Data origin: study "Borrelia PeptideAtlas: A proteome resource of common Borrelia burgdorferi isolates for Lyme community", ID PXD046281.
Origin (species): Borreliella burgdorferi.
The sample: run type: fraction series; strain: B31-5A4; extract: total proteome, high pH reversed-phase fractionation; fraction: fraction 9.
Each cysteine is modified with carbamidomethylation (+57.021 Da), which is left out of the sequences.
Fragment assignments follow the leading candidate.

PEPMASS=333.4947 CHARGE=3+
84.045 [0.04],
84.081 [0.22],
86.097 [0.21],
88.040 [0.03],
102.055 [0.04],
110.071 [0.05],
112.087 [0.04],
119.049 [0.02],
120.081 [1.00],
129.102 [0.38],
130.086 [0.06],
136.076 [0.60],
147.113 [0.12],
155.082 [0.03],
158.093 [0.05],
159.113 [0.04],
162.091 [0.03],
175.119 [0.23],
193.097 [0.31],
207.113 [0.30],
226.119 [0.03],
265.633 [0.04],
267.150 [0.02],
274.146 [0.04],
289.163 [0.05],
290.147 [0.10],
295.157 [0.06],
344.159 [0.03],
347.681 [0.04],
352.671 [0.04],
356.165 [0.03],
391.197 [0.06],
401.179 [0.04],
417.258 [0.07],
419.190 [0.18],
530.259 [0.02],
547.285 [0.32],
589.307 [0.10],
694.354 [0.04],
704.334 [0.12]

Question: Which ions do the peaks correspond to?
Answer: 84.081 is immonium K-NH3; 88.040 is immonium D; 112.087 is immonium R-NH3; 120.081 is immonium F; 158.093 is y1-NH3; 175.119 is y1; 267.150 is a2; 289.163 is y2; 295.157 is y5++; 344.159 is y6-NH3++; 352.671 is y6++; 417.258 is y3; 589.307 is y5; 704.334 is y6

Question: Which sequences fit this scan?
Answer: FFN[Deamidated]GDKNR (prob. 99%)

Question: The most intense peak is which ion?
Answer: m/z 120.081 represents immonium F, namely the immonium ion of phenylalanine.

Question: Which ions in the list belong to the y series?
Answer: y1, y2, y3, y5 and y6.

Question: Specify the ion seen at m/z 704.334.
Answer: m/z 704.334 is y6: the last 6 residues (NGDKNR), charge 1+.

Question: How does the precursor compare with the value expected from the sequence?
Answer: That is an error of +0.5 ppm, since the calculated m/z is 333.4945.